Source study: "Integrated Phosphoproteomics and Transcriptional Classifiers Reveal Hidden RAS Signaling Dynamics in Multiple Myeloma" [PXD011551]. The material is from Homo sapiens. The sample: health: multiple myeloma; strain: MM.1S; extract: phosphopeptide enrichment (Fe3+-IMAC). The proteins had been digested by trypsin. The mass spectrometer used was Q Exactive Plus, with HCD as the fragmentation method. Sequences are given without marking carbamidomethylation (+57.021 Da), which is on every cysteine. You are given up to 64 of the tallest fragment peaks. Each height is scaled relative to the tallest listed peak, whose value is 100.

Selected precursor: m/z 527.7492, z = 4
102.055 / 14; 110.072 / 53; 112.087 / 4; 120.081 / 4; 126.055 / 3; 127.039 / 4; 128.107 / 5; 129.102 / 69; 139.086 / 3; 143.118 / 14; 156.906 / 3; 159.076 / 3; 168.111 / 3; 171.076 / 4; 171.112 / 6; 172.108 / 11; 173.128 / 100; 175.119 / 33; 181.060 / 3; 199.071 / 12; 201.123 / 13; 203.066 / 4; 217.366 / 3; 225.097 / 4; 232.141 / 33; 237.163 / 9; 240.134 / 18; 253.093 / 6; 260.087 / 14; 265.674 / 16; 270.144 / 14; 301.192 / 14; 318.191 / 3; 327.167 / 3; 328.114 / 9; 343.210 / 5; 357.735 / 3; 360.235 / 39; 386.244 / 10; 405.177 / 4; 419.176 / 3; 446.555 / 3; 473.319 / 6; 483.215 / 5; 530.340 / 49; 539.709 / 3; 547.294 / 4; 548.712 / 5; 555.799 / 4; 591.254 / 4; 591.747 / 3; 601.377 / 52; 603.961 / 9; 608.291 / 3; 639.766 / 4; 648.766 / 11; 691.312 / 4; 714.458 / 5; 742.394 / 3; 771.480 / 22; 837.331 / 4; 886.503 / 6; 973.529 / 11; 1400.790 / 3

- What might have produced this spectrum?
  {"SLS(+79.97)EEKEDHSDGLAGLKGR": 0.95}

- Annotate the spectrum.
  m/z 175.119: y1
m/z 232.141: y2
m/z 360.235: y3
m/z 473.319: y4
m/z 237.163: y4 2+
m/z 530.340: y5
m/z 265.674: y5 2+
m/z 601.377: y6
m/z 301.192: y6 2+
m/z 714.458: y7
m/z 357.735: y7 2+
m/z 771.480: y8
m/z 386.244: y8 2+
m/z 886.503: y9
m/z 555.799: y11 2+
m/z 201.123: b2
m/z 343.210: y3-NH3
m/z 172.108: y3-NH3 2+
m/z 547.294: y11-NH3 2+
m/z 270.144: b3-H3PO4
m/z 648.766: b12-H3PO4 2+
m/z 173.128: a2
m/z 143.118: GL-CO internal
m/z 171.112: GL internal
m/z 203.066: SD internal
m/z 225.097: HS internal
m/z 253.093: DH internal
m/z 260.087: SDG internal
m/z 102.055: imm(E)
m/z 110.072: imm(H)
m/z 112.087: imm(R-NH3)

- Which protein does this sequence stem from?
  Microtubule-associated serine/threonine-protein kinase 2 (MAST2, Q6P0Q8), residues 874 to 892.

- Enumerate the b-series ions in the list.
  b2.